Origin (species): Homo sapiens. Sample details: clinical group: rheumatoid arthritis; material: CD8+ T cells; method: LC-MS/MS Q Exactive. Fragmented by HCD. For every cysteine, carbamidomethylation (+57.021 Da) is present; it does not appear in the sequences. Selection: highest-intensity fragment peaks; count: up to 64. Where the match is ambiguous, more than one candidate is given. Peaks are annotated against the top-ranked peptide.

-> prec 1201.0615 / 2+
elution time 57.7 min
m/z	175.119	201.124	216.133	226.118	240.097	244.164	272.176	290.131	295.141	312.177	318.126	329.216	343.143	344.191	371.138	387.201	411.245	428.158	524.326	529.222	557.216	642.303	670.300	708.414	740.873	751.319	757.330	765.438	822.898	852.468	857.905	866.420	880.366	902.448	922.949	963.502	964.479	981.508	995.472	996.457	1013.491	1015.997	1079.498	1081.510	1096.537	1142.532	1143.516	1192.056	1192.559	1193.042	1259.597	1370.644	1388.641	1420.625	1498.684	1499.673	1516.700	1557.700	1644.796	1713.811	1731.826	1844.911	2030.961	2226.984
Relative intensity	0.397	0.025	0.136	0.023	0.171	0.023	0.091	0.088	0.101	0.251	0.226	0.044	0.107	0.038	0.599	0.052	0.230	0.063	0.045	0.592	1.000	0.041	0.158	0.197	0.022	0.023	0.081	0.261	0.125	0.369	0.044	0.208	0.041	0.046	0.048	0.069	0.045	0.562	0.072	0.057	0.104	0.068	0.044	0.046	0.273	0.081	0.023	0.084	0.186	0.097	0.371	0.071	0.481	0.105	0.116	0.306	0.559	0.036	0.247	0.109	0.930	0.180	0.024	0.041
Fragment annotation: 175.119 = y1, 201.124 = int IS, 216.133 = int SK, 240.097 = b2, 290.131 = int MW-CO, 312.177 = y2, 318.126 = int MW, 329.216 = int ISK, 343.143 = a3, 344.191 = int SKQ, 371.138 = b3, 387.201 = int WIS, 411.245 = y3, 524.326 = y4, 529.222 = a4, 557.216 = b4, 642.303 = a5, 670.300 = b5, 708.414 = y6, 757.330 = b6, 765.438 = y7, 822.898 = y14(2+), 852.468 = y8, 857.905 = y15-NH3(2+), 866.420 = y15(2+), 922.949 = y16(2+), 963.502 = y9-H2O, 964.479 = y9-NH3, 981.508 = y9, 995.472 = b8-H2O, 996.457 = b8-NH3, 1013.491 = b8, 1015.997 = y17(2+), 1079.498 = y10-NH3, 1081.510 = y18(2+), 1096.537 = y10, 1142.532 = b9, 1192.056 = parent-H2O(2+), 1192.559 = parent-NH3(2+), 1259.597 = y11, 1370.644 = y12-H2O, 1388.641 = y12, 1420.625 = b11, 1498.684 = y13-H2O, 1499.673 = y13-NH3, 1516.700 = y13, 1644.796 = y14, 1713.811 = y15-H2O, 1731.826 = y15, 1844.911 = y16
First choice: (-17.03)-QQMWISKQEYDESGPSIVHR (almost certain, 99%)
Modified residues: cyclisation to pyroglutamate on the N-terminus
Monoisotopic mass: 2400.1168 Da
Error: -3.5 ppm
Matched intensity: 94%